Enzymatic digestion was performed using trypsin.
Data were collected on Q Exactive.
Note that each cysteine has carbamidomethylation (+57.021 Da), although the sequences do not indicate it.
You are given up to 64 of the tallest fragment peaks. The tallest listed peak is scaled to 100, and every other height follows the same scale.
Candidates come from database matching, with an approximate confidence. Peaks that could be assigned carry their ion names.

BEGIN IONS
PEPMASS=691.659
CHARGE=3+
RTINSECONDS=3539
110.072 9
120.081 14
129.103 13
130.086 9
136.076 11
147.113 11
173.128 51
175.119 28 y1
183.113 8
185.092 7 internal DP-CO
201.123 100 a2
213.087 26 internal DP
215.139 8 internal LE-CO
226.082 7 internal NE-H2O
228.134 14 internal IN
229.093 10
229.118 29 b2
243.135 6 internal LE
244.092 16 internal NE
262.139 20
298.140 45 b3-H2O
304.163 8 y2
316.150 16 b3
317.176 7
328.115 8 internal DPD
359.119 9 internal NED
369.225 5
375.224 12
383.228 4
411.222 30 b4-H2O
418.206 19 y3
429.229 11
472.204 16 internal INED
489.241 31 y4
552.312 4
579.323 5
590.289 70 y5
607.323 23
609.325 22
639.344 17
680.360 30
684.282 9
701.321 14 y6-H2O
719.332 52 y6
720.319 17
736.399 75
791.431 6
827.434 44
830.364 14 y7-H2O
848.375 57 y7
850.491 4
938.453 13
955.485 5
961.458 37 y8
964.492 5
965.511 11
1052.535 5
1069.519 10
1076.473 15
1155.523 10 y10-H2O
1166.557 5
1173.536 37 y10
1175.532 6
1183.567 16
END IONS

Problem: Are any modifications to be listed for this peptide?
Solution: No modifications to list.

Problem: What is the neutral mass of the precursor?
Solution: Subtract 1.00728 from the m/z and multiply the result by 3: 2071.955 Da.

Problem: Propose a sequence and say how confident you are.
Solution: DISIINEDPDLEETANER [99%]
Further peaks fit a co-eluting peptide: SLNNQFASFIDK [z=2] - y1 147.113, y2 262.139, y3 375.224, y5 609.325, y6 680.360, y7 827.434, y8 955.485, y10 1183.567